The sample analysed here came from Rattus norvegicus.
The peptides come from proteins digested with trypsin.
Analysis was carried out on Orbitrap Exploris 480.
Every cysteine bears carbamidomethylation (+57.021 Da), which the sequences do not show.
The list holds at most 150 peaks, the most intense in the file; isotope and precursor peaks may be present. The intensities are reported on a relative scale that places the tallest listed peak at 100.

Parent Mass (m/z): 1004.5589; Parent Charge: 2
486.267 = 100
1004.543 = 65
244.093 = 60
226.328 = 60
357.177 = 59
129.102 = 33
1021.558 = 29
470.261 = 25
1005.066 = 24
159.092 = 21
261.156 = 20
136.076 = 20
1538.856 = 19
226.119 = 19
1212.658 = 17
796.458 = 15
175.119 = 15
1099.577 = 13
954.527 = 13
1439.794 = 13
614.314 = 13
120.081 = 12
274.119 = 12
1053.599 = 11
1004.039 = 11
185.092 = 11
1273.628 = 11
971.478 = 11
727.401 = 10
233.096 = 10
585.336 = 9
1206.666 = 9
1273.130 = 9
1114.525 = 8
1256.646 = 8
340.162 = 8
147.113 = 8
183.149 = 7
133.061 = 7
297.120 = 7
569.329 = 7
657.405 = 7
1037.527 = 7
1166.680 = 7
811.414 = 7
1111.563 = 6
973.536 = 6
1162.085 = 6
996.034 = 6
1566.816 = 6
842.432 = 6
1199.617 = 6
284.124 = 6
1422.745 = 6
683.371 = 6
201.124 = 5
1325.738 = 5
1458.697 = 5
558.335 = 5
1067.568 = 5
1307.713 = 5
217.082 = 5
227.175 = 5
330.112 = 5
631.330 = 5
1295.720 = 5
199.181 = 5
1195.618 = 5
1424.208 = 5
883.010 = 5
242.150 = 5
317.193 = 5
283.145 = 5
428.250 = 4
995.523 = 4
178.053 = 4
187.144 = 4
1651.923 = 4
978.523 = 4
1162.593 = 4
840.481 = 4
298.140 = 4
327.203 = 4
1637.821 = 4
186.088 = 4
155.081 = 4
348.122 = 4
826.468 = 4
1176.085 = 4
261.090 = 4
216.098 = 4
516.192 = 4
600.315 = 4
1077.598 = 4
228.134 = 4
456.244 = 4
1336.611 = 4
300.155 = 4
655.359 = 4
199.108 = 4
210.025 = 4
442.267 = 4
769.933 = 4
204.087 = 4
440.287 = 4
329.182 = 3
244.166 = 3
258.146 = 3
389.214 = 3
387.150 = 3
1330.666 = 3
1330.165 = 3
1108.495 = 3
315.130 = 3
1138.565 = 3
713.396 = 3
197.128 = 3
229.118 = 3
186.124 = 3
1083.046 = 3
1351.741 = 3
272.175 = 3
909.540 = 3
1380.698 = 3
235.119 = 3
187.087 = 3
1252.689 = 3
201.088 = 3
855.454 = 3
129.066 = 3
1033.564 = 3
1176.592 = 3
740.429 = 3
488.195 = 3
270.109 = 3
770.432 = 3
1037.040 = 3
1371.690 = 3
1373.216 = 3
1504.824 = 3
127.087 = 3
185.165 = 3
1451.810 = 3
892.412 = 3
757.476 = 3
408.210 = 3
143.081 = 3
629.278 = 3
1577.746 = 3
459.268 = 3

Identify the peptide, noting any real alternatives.
DQLIVNLLKEEQVPQNK
Probability correct: 99%

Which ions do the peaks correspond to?
129.102 y1-H2O, 147.113 y1, 197.128 int. VP, 199.181 int. LI-CO, 216.098 a2, 226.119 int. PQ, 227.175 int. LI, 228.134 int. NL, 242.150 int. QL, 244.093 b2, 258.146 int. KE, 261.156 y2, 327.203 int. IVN, 329.182 a3, 340.162 int. PQN, 357.177 b3, 387.150 int. EEQ, 389.214 y3, 440.287 int. LIVN, 442.267 a4, 470.261 b4, 486.267 y4, 569.329 b5, 585.336 y5, 683.371 b6, 713.396 y6, 769.933 y13++, 770.432 y13++ isotope, 796.458 b7, 826.468 y14++, 842.432 y7, 883.010 y15++, 909.540 b8, 971.478 y8, 1099.577 y9, 1166.680 b10, 1212.658 y10, 1295.720 b11, 1325.738 y11, 1439.794 y12, 1504.824 b13-H2O, 1538.856 y13, 1651.923 y14